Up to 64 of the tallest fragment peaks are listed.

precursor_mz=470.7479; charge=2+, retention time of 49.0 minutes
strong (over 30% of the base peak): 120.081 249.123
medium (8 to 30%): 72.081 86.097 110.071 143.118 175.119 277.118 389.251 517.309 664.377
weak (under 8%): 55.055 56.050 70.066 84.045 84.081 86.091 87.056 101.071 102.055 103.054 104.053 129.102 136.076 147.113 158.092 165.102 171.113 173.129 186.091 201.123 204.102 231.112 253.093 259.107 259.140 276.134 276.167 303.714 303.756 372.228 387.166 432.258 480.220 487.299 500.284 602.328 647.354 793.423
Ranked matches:
1. FEFQLTR - 0.99
Precursor error: -0.2 ppm | Explained intensity: 76% | Bonds covered: 6 of 6 | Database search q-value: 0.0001 | Protein match: GntR family (MngR) (FTRO_0060680, A0A3F3H4G2) | Neutral mass: 939.481 Da
Fragment assignments: E-18 immonium (84.045), L/I immonium (86.097), Q immonium (101.071), E immonium (102.055), F immonium (120.081), y1-17 (158.092), y1 (175.119), a2 (249.123), b2-18 (259.107), y2-17 (259.140), int FQ (276.134), y2 (276.167), b2 (277.118), y3-17 (372.228), y3 (389.251), y4-17 (500.284), y4 (517.309), y5-17 (647.354), y5 (664.377), y6 (793.423)

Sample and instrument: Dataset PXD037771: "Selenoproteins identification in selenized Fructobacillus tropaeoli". The sample was sourced from Fructobacillus tropaeoli. Experimental condition: strain: CRL 2034; material: cell-free extract; medium: MRSf; time: 24 h growth; extract: size-exclusion chromatography selenium peak fraction, trypsin digest. Proteins were digested with trypsin. Tandem mass spectra were obtained on Q Exactive HF by means of HCD fragmentation.